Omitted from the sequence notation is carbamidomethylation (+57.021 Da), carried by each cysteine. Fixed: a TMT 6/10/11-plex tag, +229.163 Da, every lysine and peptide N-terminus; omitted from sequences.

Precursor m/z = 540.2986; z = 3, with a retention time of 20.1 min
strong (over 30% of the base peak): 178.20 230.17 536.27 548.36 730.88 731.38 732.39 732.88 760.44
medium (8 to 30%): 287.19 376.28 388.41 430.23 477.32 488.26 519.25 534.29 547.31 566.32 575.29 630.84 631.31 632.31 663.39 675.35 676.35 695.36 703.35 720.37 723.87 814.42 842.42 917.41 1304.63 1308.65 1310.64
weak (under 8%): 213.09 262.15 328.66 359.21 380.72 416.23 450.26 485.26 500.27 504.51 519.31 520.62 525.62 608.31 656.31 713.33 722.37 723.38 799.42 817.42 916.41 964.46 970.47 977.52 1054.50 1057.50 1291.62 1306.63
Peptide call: EESGARPDATK [99%]
Modified residues: only the fixed ones
Molecular formula: C62[13C]8H117N17[15N]2O24
Mass error: +0.7 ppm
Matched intensity: 41%
Bonds covered: 10 of 10
Protein match: Integrin alpha-L (Itgal, P24063)
Taxon: Mus musculus
Residues the ladder does not order: none
Interpreted peaks:
536.27,b8++
548.36,y3
760.44,y5
230.17,whole tag
842.42,b6-NH3
430.23,b6++
632.31,b4
376.28,y1
703.35,b5
477.32,y2
566.32,y9++
663.39,y4
630.84,y10++
488.26,b2
575.29,b3
534.29,parent-H2O+++
675.35,a5
380.72,y5++
359.21,b1
450.26,y6-NH3++
1054.50,b8-NH3
Likely interfering peptide: GPYESGSGHSSGLGHQESR, charge 4, m/z 540.26; its peaks: y2 262.15, y4 519.25, b3 547.31, y5 656.31, b4 676.35, y6 713.33, b8 964.46, y9 970.47, y10 1057.50

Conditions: Derived from Mus musculus. Recorded for this sample: run type: fraction series; material: liver; genotype: Hlcs floxed; time: 24 h fasted; tmt mix: eGFP-injected control and iCre-injected Hlcs liver knockout; fraction: 9. Peptides were generated by digestion with trypsin. Fragmentation by HCD; spectra measured on Orbitrap Fusion Lumos.